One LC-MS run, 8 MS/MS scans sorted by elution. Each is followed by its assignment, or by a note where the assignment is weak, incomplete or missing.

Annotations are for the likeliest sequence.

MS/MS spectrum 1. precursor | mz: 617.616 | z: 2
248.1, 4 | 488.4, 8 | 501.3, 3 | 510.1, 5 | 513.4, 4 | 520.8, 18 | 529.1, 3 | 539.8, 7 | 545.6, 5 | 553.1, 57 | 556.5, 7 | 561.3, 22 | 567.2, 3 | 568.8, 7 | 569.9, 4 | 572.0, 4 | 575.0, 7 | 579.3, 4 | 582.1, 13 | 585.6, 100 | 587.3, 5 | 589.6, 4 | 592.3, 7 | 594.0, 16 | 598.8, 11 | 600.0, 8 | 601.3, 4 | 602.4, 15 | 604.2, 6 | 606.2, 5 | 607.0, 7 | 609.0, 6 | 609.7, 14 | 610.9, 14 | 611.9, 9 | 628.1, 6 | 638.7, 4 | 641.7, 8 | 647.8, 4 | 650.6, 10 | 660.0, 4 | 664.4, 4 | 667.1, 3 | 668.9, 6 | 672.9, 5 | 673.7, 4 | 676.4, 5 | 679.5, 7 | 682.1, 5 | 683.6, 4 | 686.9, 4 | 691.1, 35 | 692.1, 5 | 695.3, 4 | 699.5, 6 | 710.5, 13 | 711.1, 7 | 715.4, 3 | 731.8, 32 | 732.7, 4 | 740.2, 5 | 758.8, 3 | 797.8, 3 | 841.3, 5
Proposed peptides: unassigned
Measured neutral mass: 1233.217 Da

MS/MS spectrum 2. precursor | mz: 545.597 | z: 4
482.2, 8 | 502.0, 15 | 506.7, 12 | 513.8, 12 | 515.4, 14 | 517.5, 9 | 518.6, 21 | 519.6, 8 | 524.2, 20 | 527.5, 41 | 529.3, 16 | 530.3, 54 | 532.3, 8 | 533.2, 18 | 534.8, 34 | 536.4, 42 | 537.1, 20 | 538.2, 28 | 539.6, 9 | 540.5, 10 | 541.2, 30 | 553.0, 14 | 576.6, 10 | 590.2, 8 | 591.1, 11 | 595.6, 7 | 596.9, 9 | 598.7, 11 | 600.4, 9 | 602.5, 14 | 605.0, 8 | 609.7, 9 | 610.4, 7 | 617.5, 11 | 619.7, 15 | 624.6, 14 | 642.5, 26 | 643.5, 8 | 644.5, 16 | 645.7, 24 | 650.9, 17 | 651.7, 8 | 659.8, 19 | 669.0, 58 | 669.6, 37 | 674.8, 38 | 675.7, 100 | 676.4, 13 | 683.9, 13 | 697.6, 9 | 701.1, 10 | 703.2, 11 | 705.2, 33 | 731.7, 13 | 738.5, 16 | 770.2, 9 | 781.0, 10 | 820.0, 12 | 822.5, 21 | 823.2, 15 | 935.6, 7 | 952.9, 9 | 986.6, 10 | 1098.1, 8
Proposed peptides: no peptide assigned
Measured neutral mass: 2178.359 Da

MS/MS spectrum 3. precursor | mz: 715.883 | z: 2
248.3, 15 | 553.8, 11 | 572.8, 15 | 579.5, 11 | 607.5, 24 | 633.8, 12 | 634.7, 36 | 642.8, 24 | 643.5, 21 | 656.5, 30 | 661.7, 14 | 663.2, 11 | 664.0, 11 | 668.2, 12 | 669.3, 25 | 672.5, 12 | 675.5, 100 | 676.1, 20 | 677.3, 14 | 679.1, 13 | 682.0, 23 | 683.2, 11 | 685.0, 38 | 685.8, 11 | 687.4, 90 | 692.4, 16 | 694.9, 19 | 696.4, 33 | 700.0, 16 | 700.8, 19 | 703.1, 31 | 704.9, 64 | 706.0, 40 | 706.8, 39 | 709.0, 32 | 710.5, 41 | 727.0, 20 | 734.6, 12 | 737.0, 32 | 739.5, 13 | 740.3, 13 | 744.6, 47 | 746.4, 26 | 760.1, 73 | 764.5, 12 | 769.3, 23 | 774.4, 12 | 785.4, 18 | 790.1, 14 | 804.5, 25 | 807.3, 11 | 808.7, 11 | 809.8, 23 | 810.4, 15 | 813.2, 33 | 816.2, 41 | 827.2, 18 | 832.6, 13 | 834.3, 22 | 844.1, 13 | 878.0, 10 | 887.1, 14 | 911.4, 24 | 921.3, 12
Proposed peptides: no confident match
Measured neutral mass: 1429.751 Da

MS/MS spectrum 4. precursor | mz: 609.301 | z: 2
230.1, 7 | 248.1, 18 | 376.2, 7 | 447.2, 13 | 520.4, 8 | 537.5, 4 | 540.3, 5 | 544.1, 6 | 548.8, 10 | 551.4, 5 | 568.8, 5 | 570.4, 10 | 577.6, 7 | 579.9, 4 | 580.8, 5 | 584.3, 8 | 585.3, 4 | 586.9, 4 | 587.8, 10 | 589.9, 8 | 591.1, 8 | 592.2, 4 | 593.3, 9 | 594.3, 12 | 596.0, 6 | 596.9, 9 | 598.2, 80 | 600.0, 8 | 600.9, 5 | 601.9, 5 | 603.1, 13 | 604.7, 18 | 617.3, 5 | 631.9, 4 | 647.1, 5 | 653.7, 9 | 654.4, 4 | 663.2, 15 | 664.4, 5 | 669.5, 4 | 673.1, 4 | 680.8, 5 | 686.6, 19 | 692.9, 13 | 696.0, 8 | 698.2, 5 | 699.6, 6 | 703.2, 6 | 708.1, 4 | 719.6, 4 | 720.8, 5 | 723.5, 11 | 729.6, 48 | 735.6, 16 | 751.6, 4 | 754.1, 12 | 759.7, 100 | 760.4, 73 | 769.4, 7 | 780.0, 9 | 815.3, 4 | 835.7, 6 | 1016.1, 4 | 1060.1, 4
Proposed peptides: none found
Measured neutral mass: 1216.587 Da

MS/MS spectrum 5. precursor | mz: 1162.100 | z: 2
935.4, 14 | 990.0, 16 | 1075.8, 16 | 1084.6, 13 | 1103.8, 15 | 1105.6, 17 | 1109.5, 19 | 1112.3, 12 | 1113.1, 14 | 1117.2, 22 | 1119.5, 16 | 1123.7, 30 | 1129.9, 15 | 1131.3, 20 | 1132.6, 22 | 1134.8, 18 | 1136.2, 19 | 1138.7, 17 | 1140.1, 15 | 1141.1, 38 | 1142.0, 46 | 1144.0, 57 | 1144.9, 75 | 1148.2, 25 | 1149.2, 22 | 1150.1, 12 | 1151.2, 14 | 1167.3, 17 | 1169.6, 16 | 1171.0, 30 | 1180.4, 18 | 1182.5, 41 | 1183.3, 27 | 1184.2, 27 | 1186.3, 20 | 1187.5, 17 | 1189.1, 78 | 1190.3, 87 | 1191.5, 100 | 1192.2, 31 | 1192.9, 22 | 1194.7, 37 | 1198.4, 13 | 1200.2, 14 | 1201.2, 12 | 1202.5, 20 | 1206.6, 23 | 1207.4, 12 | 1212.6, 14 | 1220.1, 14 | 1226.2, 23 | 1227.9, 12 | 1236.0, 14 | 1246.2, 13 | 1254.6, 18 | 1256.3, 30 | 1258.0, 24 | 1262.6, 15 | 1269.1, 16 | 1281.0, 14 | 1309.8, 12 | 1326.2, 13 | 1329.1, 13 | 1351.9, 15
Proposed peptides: unassigned
Measured neutral mass: 2322.185 Da

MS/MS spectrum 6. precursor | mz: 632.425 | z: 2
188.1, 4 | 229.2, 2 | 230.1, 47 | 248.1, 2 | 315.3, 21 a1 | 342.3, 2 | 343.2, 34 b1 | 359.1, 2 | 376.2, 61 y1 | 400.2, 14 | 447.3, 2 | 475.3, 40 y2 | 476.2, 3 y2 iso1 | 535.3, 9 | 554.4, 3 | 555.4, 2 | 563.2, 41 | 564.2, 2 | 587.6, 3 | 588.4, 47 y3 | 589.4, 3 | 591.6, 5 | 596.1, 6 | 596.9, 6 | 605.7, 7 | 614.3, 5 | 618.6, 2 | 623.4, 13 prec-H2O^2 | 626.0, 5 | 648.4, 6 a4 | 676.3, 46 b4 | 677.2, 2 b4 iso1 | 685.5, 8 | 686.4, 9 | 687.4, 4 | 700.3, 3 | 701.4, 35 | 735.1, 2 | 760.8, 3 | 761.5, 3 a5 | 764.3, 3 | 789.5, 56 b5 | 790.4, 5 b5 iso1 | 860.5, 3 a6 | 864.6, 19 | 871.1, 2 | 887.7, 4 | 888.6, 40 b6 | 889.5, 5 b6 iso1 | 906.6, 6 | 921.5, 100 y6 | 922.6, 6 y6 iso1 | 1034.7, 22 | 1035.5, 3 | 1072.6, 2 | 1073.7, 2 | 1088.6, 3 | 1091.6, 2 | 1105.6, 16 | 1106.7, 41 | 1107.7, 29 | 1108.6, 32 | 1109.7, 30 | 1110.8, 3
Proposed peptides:
- (tmt)-LVFSLVK(tmt) (tentative, 55%)
- anything else (tentative, 45%)
Measured neutral mass: 1262.835 Da

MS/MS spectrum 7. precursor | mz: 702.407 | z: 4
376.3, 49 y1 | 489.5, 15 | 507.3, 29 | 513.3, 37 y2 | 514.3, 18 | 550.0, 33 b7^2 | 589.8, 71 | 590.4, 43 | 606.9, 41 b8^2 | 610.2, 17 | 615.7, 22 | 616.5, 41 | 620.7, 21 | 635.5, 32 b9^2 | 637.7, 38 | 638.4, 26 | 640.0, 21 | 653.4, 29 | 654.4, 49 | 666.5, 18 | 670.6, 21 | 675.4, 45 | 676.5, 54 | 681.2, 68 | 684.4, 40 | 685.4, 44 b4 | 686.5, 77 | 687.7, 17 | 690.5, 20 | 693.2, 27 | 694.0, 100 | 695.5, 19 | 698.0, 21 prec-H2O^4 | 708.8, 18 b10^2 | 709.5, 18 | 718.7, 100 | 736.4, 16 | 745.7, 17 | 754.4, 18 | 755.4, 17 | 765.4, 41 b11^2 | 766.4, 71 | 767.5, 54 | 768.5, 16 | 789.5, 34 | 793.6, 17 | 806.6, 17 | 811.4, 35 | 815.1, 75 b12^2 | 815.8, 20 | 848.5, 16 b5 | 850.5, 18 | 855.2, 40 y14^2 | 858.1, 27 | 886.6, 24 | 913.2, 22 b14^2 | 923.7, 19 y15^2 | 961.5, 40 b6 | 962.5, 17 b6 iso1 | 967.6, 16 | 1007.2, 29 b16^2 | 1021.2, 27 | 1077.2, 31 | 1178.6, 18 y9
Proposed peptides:
- (tmt)-QLVDYIHNGFLVPVMGPALHK(tmt) (fairly confident, 90%)
Protein: FHF complex subunit HOOK-interacting protein 1B (FHIP1B, Q8N612)
Position in protein: 321-341
Measured neutral mass: 2805.599 Da

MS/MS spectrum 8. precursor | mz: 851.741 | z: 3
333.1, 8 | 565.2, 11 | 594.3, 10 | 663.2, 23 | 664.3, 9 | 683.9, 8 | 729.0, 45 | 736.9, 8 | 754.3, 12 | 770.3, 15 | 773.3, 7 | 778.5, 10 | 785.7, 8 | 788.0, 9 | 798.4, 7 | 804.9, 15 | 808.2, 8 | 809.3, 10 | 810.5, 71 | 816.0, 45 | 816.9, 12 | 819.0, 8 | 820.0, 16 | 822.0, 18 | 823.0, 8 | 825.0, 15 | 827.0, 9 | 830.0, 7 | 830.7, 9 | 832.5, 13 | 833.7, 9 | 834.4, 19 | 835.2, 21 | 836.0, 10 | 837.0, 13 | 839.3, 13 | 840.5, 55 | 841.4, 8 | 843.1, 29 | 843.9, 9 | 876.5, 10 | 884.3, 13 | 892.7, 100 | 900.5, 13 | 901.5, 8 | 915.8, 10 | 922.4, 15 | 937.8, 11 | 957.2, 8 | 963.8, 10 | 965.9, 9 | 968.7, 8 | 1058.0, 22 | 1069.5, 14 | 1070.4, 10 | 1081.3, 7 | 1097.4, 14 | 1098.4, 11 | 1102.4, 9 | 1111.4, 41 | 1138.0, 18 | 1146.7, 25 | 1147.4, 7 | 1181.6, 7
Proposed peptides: unknown
Measured neutral mass: 2552.201 Da

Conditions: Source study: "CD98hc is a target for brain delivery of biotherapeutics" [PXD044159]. Source organism: Homo sapiens. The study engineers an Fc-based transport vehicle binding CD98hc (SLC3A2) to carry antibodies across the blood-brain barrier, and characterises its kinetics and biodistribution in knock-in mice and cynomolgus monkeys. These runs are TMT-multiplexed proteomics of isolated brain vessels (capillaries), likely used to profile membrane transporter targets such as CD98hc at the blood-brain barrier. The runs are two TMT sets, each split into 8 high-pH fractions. The proteins were cleaved with trypsin. Instrument and fragmentation method: Orbitrap Fusion, CID. MS2 resolution: low (0.5 m/z tolerance).